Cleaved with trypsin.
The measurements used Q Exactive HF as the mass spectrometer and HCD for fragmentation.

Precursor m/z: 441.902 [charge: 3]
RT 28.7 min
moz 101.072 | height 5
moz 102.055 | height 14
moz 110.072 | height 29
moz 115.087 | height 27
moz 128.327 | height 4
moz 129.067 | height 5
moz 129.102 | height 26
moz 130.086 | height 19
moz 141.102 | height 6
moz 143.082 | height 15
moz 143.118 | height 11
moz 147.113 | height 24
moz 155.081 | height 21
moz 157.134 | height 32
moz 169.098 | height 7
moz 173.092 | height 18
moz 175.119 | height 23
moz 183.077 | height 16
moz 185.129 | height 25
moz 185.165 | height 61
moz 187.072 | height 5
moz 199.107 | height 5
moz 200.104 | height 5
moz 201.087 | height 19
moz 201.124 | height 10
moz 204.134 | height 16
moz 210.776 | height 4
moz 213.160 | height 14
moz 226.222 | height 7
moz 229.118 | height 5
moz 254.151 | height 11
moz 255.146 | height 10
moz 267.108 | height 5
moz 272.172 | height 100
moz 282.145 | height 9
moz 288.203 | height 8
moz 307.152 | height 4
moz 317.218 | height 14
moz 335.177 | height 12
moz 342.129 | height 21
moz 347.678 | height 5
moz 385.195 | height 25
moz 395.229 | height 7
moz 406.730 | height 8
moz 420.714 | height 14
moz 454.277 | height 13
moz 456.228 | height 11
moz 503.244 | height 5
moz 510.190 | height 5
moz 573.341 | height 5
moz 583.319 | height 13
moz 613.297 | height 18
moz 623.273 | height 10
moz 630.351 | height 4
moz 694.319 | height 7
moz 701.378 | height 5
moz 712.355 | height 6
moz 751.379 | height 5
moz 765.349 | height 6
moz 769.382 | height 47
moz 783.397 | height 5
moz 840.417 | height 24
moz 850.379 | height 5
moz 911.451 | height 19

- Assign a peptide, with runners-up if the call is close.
  EAVLAAGEEHGLK - near certain, 99%

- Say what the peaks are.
  769.382 y7; 110.072 imm. H; 129.102 y1-H2O; 385.195 y7++; 147.113 y1; 840.417 y8; 201.087 b2; 911.451 y9; 130.086 y1-NH3; 173.092 a2; 183.077 b2-H2O; 102.055 a1; 420.714 y8++; 317.218 y3; 583.319 y5; 454.277 y4; 456.228 y9++; 282.145 b3-H2O; 395.229 b4-H2O; 712.355 y6; 751.379 y7-H2O; 200.104 internal-AAG; 347.678 y6-H2O++

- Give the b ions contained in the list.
  b2.

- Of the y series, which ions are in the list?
  y1, y3, y4, y5, y6, y7, y8 and y9.

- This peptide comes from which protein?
  Glutamate--tRNA ligase (gltX, A0ABY6IC94), residues 434 to 446.